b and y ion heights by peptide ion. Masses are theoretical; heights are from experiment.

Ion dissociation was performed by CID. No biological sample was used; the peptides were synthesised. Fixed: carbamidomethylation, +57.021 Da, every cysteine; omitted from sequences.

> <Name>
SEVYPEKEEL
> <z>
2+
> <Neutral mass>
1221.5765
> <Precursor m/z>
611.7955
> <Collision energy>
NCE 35
mass/charge	Rel. Int.	Ion
217.082	21	b2
261.145	1	y2
316.150	37	b3
324.166	1	y5^2+
372.692	3	y6^2+
390.187	1	y3
417.206	1	b7^2+
454.224	2	y7^2+
479.214	31	b4
481.727	4	b8^2+
503.758	4	y8^2+
518.282	5	y4
546.248	31	b9^2+
568.280	1	y9^2+
576.266	2	b5
647.325	2	y5
705.309	2	b6
744.377	100	y6
833.404	3	b7
907.441	36	y7
962.447	9	b8
1006.509	12	y8
1091.489	18	b9
1135.552	1	y9
$$$$

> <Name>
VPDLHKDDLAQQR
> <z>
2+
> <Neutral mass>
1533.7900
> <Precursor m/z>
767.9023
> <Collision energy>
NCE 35
mass/charge	Rel. Int.	Ion
303.178	4	y2
312.155	8	b3
423.209	1	y7^2+
425.239	6	b4
431.236	8	y3
487.257	7	y8^2+
502.273	16	y4
517.269	2	b9^2+
555.786	49	y9^2+
562.298	32	b5
612.328	100	y10^2+
615.357	84	y5
669.842	78	y11^2+
680.846	2	b12^2+
690.393	29	b6
718.368	100	y12^2+
730.384	62	y6
805.420	13	b7
845.411	86	y7
920.447	48	b8
973.506	90	y8
1033.531	9	b9
1104.568	6	b10
1110.565	48	y9
1223.649	8	y10
1232.627	4	b11
1338.676	11	y11
1360.686	5	b12
1435.729	1	y12
$$$$

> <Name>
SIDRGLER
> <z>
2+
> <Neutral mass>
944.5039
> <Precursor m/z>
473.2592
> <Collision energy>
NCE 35
mass/charge	Rel. Int.	Ion
175.119	35	y1
201.123	9	b2
265.140	1	b5^2+
304.162	12	y2
315.688	100	y5^2+
316.150	100	b3
321.682	8	b6^2+
386.203	12	b7^2+
417.246	11	y3
474.267	2	y4
529.273	5	b5
630.368	3	y5
642.357	15	b6
745.395	4	y6
771.400	64	b7
858.479	1	y7
$$$$

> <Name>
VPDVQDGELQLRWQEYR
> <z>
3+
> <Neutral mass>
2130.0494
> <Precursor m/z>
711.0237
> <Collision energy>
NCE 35
mass/charge	Rel. Int.	Ion
234.116	1	y3^2+
298.145	1	y4^2+
312.155	12	b3
338.182	18	y2
391.185	1	y5^2+
411.224	4	b4
467.225	2	y3
469.236	2	y6^2+
525.778	5	y7^2+
539.282	4	b5
589.807	6	y8^2+
595.283	1	y4
646.349	23	y9^2+
654.309	18	b6
739.381	53	y11^2+
768.894	1	b13^2+
781.363	3	y5
796.894	50	y12^2+
840.373	3	b8
860.924	77	y13^2+
897.444	28	b15^2+
910.458	45	y14^2+
937.464	2	y6
953.457	4	b9
967.971	100	y15^2+
978.976	2	b16^2+
1016.498	36	y16^2+
1050.548	1	y7
1081.516	1	b10
1178.607	1	y8
1194.600	2	b11
1291.691	1	y9
1350.701	1	b12
1420.733	1	y10
$$$$

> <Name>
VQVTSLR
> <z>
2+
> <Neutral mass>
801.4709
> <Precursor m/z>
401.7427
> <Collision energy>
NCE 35
mass/charge	Rel. Int.	Ion
175.119	3	y1
228.134	49	b2
288.179	1	y5^2+
288.203	1	y2
327.203	16	b3
352.208	5	y6^2+
375.235	4	y3
428.250	2	b4
476.283	29	y4
515.282	1	b5
575.351	100	y5
628.366	1	b6
703.410	2	y6
$$$$

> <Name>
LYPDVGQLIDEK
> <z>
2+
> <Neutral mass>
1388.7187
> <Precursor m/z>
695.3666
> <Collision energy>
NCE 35
mass/charge	Rel. Int.	Ion
276.155	3	y2
277.155	3	b2
373.208	1	y6^2+
374.207	1	b3
391.182	2	y3
451.253	1	y8^2+
489.234	1	b4
504.266	1	y4
557.293	100	y10^2+
588.303	2	b5
617.350	1	y5
638.825	2	y11^2+
645.324	1	b6
745.409	1	y6
773.383	1	b7
802.430	5	y7
886.467	1	b8
901.499	2	y8
999.551	2	b9
1016.526	1	y9
1113.579	16	y10
1114.578	11	b10
1243.620	1	b11
1276.642	1	y11
$$$$

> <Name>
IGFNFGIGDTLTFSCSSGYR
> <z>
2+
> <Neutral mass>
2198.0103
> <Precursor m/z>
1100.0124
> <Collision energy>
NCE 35
mass/charge	Rel. Int.	Ion
318.181	1	b3
338.182	2	y2
395.204	3	y3
432.224	3	b4
482.236	6	y4
569.268	9	y5
579.293	7	b5
589.269	2	y10^2+
636.314	9	b6
639.793	2	y11^2+
697.306	3	y12^2+
729.298	14	y6
749.398	8	b7
806.420	4	b8
816.331	49	y7
884.404	10	y16^2+
921.446	12	b9
941.425	8	y17^2+
963.399	50	y8
1014.960	10	y18^2+
1022.494	8	b10
1043.470	14	y19^2+
1064.447	62	y9
1135.578	5	b11
1177.531	17	y10
1236.626	7	b12
1278.578	32	y11
1383.694	9	b13
1393.605	20	y12
1450.627	100	y13
1470.726	4	b14
1563.711	12	y14
1620.732	39	y15
1717.789	4	b16
1767.801	13	y16
1804.821	3	b17
1861.843	1	b18
1881.844	1	y17
$$$$

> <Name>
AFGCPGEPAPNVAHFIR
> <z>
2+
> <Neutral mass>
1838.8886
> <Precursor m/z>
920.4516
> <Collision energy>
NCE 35
mass/charge	Rel. Int.	Ion
276.134	1	b3
288.203	1	y2
435.271	4	y3
436.165	4	b4
477.269	2	y8^2+
512.788	1	y9^2+
533.218	1	b5
561.314	5	y10^2+
572.330	10	y4
590.239	1	b6
625.836	1	y11^2+
643.367	9	y5
654.346	2	y12^2+
702.873	45	y13^2+
703.320	45	b14^2+
719.282	17	b7
742.436	3	y6
782.888	4	y14^2+
811.399	11	y15^2+
816.334	1	b8
833.396	1	b16^2+
856.479	9	y7
884.933	3	y16^2+
887.372	8	b9
953.532	27	y8
984.424	1	b10
1024.569	4	y9
1098.467	1	b11
1121.621	100	y10
1197.536	5	b12
1250.664	4	y11
1268.573	3	b13
1307.686	3	y12
1404.738	32	y13
1405.632	15	b14
1552.700	1	b15
1564.769	1	y14
1621.790	1	y15
1665.784	5	b16
$$$$

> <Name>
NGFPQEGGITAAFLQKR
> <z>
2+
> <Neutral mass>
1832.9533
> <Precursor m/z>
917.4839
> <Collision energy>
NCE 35
mass/charge	Rel. Int.	Ion
303.214	1	y2
319.140	3	b3
416.193	1	b4
431.272	2	y3
524.319	1	y9^2+
544.251	4	b5
544.357	4	y4
552.830	1	y10^2+
581.341	1	y11^2+
645.862	1	y12^2+
673.294	2	b6
691.425	6	y5
709.891	1	y13^2+
730.315	1	b7
758.418	100	y14^2+
762.462	7	y6
787.337	1	b8
830.428	1	b16^2+
831.952	12	y15^2+
833.499	7	y7
860.462	6	y16^2+
900.421	6	b9
934.547	14	y8
1001.469	1	b10
1047.631	3	y9
1072.506	1	b11
1104.652	5	y10
1143.543	1	b12
1161.674	18	y11
1290.611	8	b13
1290.716	8	y12
1403.695	1	b14
1418.775	2	y13
1515.828	18	y14
1531.754	1	b15
1659.849	1	b16
$$$$

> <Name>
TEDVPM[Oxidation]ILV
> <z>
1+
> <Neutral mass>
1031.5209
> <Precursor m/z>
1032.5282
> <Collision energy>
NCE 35
mass/charge	Rel. Int.	Ion
344.254	1	y3
346.124	1	b3
445.193	1	b4
491.290	1	y4
542.246	1	b5
588.343	100	y5
687.411	4	y6
689.281	3	b6
802.365	29	b7
802.438	29	y7
915.449	42	b8
931.480	1	y8
$$$$

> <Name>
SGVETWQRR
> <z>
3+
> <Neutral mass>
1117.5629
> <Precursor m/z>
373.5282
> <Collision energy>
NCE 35
mass/charge	Rel. Int.	Ion
145.061	6	b2
166.114	1	y2^2+
175.119	2	y1
230.143	1	y3^2+
244.129	6	b3
323.183	2	y4^2+
331.220	1	y2
373.706	1	y5^2+
438.228	100	y6^2+
459.279	1	y3
474.219	1	b5
487.762	96	y7^2+
516.273	27	y8^2+
645.358	1	y4
660.299	1	b6
746.406	1	y5
788.357	1	b7
875.448	1	y6
944.458	1	b8
$$$$

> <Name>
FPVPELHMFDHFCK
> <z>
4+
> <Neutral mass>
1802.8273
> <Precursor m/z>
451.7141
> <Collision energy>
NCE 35
mass/charge	Rel. Int.	Ion
147.113	1	y1
154.075	1	y2^2+
236.104	1	y5^3+
245.128	7	b2
285.127	1	y6^3+
296.139	4	y4^2+
307.143	2	y2
344.197	4	b3
353.652	1	y5^2+
374.493	6	y8^3+
410.721	12	b7^2+
412.188	60	y9^3+
427.187	2	y6^2+
441.250	2	b4
454.212	1	y3
455.202	1	y10^3+
476.241	1	b8^2+
487.553	91	y11^3+
492.707	10	y7^2+
499.904	1	b12^3+
553.248	75	b13^3+
561.236	6	y8^2+
570.292	12	b5
591.271	2	y4
607.289	6	b10^2+
617.778	5	y9^2+
675.819	2	b11^2+
682.300	4	y10^2+
683.376	3	b6
706.298	1	y5
730.826	100	y11^2+
749.353	1	b12^2+
780.360	1	y12^2+
820.435	1	b7
853.366	1	y6
984.407	1	y7
1098.544	1	b9
1121.466	1	y8
1213.571	1	b10
1234.550	1	y9
$$$$

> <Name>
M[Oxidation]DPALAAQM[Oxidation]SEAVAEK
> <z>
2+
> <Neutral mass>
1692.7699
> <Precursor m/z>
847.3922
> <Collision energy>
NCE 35
mass/charge	Rel. Int.	Ion
263.070	2	b2
276.155	2	y2
347.193	14	y3
360.122	1	b3
431.159	8	b4
440.708	1	y8^2+
446.261	5	y4
517.298	7	y5
540.255	1	y10^2+
544.244	26	b5
575.774	1	y11^2+
615.281	30	b6
632.316	2	y12^2+
646.341	3	y6
686.318	17	b7
716.361	100	y14^2+
733.373	11	y7
773.875	1	y15^2+
814.376	7	b8
880.408	13	y8
961.412	5	b9
1008.467	24	y9
1048.444	1	b10
1079.504	56	y10
1150.541	63	y11
1177.486	4	b11
1248.524	4	b12
1263.625	14	y12
1334.662	2	y13
1347.592	17	b13
1418.629	4	b14
1431.715	6	y14
1546.742	1	y15
1547.672	4	b15
$$$$